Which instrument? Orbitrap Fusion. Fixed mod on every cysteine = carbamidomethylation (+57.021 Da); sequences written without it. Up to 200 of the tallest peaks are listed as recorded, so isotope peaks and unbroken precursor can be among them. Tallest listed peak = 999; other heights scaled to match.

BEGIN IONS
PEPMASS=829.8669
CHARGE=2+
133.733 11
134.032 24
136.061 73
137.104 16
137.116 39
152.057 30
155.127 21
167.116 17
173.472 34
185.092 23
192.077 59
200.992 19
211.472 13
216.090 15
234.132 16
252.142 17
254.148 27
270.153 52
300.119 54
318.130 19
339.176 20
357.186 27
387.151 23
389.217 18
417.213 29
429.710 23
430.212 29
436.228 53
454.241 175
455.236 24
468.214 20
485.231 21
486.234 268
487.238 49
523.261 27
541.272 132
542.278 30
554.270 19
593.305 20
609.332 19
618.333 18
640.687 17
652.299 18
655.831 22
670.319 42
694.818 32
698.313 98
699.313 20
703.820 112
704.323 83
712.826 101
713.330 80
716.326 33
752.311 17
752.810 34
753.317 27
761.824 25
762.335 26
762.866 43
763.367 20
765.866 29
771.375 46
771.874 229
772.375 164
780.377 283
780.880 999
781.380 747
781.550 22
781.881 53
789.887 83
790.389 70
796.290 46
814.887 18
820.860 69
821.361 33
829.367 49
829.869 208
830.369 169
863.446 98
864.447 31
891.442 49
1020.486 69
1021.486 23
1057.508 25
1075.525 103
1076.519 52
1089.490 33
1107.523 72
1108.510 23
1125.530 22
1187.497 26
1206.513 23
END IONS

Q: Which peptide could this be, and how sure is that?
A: R(+10)SYS(ph)PDGK(+8)ESPSDK(+8)
Reliability: near certain
Next best: none in contention

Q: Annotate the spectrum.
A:
m/z 155.13: y1 +K(+8)
m/z 270.15: y2 +D
m/z 357.19: y3 +S
m/z 454.24: y4 +P
m/z 541.27: y5 +S
m/z 670.32: y6 +E
m/z 863.45: y8 +GK(+8)
m/z 1075.53: y10 +PD
m/z 254.15: b2 +R(+10)S
m/z 417.21: b3 +Y
m/z 796.29: b6 +S(ph)PD
m/z 752.81: b13++
m/z 137.12: y1-H2O
m/z 252.14: y2-H2O
m/z 339.18: y3-H2O
m/z 436.23: y4-H2O
m/z 523.26: y5-H2O
m/z 652.30: y6-H2O
m/z 1057.51: y10-H2O
m/z 486.23: b4-H3PO4
m/z 698.31: b6-H3PO4
m/z 891.44: b8-H3PO4
m/z 1020.49: b9-H3PO4
m/z 1107.52: b10-H3PO4
m/z 1187.50: b10-H2O
m/z 554.27: b10-H3PO4++
m/z 703.82: b13-H3PO4++
m/z 389.22: a3
m/z 780.88: precursor-H3PO4++
m/z 820.86: precursor-H2O++
m/z 829.87: precursor++
m/z 185.09: int SP
m/z 300.12: int PSD
m/z 387.15: int SPSD
m/z 455.24: y4 13C
m/z 487.24: b4-H3PO4 13C
m/z 542.28: y5 13C
m/z 699.31: b6-H3PO4 13C
m/z 704.32: b13-H3PO4++ 13C
m/z 753.32: b13++ 13C
m/z 781.38: precursor-H3PO4++ 13C
m/z 781.88: precursor-H3PO4++ 13C2
m/z 821.36: precursor-H2O++ 13C
m/z 830.37: precursor++ 13C
m/z 864.45: y8 13C
m/z 1021.49: b9-H3PO4 13C
m/z 1076.52: y10 13C
m/z 1108.51: b10-H3PO4 13C

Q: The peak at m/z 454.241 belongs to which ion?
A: The ion at m/z 454.241 is y4, corresponding to the last 4 residues (PSDK), charge 1+.

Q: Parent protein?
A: Matrin-3 (MATR3, P43243), residues 595 to 608.

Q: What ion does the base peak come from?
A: The ion at m/z 780.880 is precursor-H3PO4++, corresponding to the whole peptide after loss of phosphoric acid.